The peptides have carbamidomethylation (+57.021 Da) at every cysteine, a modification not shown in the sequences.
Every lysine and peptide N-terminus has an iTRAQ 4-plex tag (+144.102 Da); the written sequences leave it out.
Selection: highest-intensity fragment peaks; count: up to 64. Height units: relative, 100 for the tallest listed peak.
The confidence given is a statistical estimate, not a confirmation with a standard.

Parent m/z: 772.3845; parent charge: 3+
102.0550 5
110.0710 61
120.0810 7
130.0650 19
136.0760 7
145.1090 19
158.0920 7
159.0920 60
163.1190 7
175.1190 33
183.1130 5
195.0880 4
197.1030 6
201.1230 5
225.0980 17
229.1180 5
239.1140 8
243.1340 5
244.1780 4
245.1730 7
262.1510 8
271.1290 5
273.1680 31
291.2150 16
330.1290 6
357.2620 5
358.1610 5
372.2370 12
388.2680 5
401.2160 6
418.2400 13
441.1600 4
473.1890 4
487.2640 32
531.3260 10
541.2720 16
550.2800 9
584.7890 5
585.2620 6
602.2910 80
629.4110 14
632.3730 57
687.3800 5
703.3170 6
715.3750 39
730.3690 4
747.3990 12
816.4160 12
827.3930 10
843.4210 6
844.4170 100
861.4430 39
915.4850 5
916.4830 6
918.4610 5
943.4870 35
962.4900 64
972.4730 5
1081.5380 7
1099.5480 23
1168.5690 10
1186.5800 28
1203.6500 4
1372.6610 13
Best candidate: QVDDLEVWSHTNDTIGSVR [very strong]
Modifications: only the fixed ones; Molecular formula: C96[13C]3H155N28[15N]O35; Monoisotopic mass: 2314.1311 Da; Mass error: +0.2 ppm; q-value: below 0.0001; Source protein: Ubiquitin carboxyl-terminal hydrolase 9X (Usp9x, P70398); Taxon: Mus musculus; Residues whose order the peaks leave open: G16-V18
Ion assignments:
102.0550 5 immonium E
110.0710 61 immonium H
120.0810 7 unassigned
130.0650 19 unassigned
136.0760 7 unassigned
145.1090 19 tag ion
158.0920 7 y1-NH3
159.0920 60 immonium W
163.1190 7 unassigned
175.1190 33 y1
183.1130 5 unassigned
195.0880 4 unassigned
197.1030 6 internal-SH-CO
201.1230 5 internal-DL-CO
225.0980 17 internal-SH
229.1180 5 internal-DL
239.1140 8 internal-HT
243.1340 5 internal-LE
244.1780 4 unassigned
245.1730 7 a1
262.1510 8 unassigned
271.1290 5 unassigned
273.1680 31 b1
291.2150 16 unassigned
330.1290 6 internal-VDD
357.2620 5 unassigned
358.1610 5 internal-DLE
372.2370 12 b2
388.2680 5 unassigned
401.2160 6 y4-NH3
418.2400 13 y4
441.1600 4 unassigned
473.1890 4 internal-DDLE
487.2640 32 b3
531.3260 10 y5
541.2720 16 y10-H2O++
550.2800 9 y10++
584.7890 5 y11-H2O++
585.2620 6 b4-NH3
602.2910 80 b4
629.4110 14 unassigned
632.3730 57 y6
687.3800 5 a5
703.3170 6 unassigned
715.3750 39 b5
730.3690 4 y7-NH3
747.3990 12 y7
816.4160 12 unassigned
827.3930 10 b6-NH3
843.4210 6 unassigned
844.4170 100 b6
861.4430 39 y8
915.4850 5 a7
916.4830 6 unassigned
918.4610 5 unassigned
943.4870 35 b7
962.4900 64 y9
972.4730 5 unassigned
1081.5380 7 y10-H2O
1099.5480 23 y10
1168.5690 10 y11-H2O
1186.5800 28 y11
1203.6500 4 unassigned
1372.6610 13 y12

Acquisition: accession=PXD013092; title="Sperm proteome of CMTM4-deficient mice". Derived from Mus musculus. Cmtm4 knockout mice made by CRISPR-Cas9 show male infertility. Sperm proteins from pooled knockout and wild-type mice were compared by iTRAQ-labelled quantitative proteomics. Recorded for this sample: material: sperm; itraq mix: Cmtm4 knockout and wild type. Digestion of the proteins employed trypsin. Source instrument: Q Exactive.